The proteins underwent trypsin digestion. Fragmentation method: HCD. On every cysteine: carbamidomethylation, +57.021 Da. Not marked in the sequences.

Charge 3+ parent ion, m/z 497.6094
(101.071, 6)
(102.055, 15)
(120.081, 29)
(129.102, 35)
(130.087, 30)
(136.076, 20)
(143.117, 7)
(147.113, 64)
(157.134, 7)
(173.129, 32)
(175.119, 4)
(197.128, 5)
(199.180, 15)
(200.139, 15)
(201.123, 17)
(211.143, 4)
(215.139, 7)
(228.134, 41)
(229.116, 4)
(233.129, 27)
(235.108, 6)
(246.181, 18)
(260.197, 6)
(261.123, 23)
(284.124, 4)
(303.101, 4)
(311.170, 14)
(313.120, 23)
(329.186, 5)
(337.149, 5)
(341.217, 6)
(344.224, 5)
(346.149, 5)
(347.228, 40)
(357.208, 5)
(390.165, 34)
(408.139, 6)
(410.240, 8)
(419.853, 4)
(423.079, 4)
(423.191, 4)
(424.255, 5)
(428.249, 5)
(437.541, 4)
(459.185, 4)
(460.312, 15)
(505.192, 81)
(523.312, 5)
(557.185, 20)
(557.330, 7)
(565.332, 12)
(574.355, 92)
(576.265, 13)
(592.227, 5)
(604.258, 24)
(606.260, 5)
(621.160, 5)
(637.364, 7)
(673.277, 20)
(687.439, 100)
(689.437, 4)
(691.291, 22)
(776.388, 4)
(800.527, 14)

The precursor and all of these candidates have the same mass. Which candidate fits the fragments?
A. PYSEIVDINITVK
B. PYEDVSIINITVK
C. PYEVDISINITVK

B, namely PYEDVSIINITVK. For the b and y ions, the match counts are 8 for A, 13 for B and 10 for C.

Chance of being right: 0.99
Assignments:
102.055	imm. E
129.102	y1-18
130.087	y1-17
136.076	imm. Y
147.113	y1
173.129	internal SI-28
197.128	internal IT-18
200.139	internal IN-28
201.123	internal SI
215.139	internal IT
228.134	internal IN
233.129	a2
246.181	y2
261.123	b2
341.217	internal IIN
344.224	y6^2
347.228	y3
390.165	b3
408.139	internal YED
428.249	internal SIIN
460.312	y4
505.192	b4
557.330	y5-17
574.355	y5
576.265	a5
604.258	b5
673.277	b6-18
687.439	y6
691.291	b6
800.527	y7